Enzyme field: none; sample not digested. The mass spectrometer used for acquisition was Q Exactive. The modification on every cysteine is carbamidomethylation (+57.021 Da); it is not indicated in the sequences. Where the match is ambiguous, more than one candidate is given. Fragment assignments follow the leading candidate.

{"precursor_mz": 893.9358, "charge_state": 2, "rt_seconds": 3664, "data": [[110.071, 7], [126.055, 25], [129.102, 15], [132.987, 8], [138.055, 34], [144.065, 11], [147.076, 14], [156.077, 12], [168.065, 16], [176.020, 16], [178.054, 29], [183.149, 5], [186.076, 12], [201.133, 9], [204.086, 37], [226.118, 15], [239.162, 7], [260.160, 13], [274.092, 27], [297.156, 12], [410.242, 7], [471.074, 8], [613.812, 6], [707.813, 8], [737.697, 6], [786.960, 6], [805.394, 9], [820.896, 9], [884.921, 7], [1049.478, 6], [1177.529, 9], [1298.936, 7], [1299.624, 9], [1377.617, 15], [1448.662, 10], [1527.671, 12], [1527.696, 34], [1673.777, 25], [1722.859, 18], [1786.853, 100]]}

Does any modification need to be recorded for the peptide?
Yes, specifically oxidation on M10.

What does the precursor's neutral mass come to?
Neutral mass: 1785.857 Da; formula: (m/z − 1.00728) × 2.

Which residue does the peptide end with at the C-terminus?
Glutamine, symbol Q.

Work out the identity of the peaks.
| m/z | ion |
|---|---|
| 147.076 | y1 +Q |
| 260.160 | y2 +L |
| 1049.478 | y8 |
| 1177.529 | y9 +Q |
| 1377.617 | y11 +AE |
| 1448.662 | y12 +A |
| 1673.777 | y14 +PQ |
| 410.242 | b4 |
| 1527.696 | b13 |
| 820.896 | b14^2+ +L |
| 183.149 | a2 |
| 884.921 | p-H2O^2+ |
| 1786.853 | p |
| 297.156 | int PQA |

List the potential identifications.
#1 LPQAAEQDEM[+15.9949]RLELQ (99%)

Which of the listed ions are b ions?
b4, b13 and b14.